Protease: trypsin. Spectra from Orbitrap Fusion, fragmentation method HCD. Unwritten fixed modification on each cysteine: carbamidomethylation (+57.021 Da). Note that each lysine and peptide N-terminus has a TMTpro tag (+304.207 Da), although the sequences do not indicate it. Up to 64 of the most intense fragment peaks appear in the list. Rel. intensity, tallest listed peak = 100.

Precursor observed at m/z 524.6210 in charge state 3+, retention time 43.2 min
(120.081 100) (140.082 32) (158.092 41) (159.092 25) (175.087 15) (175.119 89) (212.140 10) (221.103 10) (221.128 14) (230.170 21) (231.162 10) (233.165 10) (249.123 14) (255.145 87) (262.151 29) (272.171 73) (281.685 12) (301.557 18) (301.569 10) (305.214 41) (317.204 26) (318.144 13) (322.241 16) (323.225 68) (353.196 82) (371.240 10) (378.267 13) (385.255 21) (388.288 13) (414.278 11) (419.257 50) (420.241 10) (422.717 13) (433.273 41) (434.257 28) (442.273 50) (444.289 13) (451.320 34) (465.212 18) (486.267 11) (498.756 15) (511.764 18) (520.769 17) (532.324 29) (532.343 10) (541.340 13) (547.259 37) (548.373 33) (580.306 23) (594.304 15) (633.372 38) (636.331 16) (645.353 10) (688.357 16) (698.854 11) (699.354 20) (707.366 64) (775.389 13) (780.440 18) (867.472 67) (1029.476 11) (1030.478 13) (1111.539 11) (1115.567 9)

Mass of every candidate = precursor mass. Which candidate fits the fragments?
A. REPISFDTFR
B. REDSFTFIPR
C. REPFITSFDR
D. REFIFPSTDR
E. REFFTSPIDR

B
Matched b and y ions by option: 3 for A, 12 for B, 3 for C, 3 for D and 4 for E.

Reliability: very strong, 99%
Peaks accounted for:
| m/z | ion |
|---|---|
| 175.119 | y1 |
| 272.171 | y2 |
| 385.255 | y3 |
| 532.324 | y4 |
| 633.372 | y5 |
| 780.440 | y6 |
| 867.472 | y7 |
| 1111.539 | y9 |
| 231.162 | b1 2+ |
| 353.196 | b3 2+ |
| 520.769 | b6 2+ |
| 594.304 | b7 2+ |
| 158.092 | y1-NH3 |
| 255.145 | y2-NH3 |
| 688.357 | b3-NH3 |
| 775.389 | b4-NH3 |
| 511.764 | b6-H2O 2+ |
| 221.128 | int. FT-CO |
| 249.123 | int. FT |
| 120.081 | immonium F |
| 305.214 | cleaved tag |